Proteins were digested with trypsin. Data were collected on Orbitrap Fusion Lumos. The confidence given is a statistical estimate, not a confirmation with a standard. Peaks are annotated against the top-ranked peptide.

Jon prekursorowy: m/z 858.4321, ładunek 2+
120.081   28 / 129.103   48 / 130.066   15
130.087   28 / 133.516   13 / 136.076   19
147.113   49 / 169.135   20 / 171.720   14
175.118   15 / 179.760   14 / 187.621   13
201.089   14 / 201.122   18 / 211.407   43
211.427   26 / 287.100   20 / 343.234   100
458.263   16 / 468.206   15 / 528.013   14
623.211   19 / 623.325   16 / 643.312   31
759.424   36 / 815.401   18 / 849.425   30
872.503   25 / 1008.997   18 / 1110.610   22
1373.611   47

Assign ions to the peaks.
y1 (147.113), y3 (343.234), y4 (458.263), y7 (759.424), y8 (872.503), y10 (1110.610), b2 (201.089), b12 (1373.611), y1-H2O (129.103), y1-NH3 (130.087), precursor-H2O++ (849.425), internal-SL (201.122), imm F (120.081)

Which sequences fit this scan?
EAFEETHLTSLDPVK (0.99)

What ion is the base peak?
The peak at m/z 343.234 is assigned to y3, which represents the last 3 residues (PVK), charge 1+.

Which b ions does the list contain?
b2 and b12.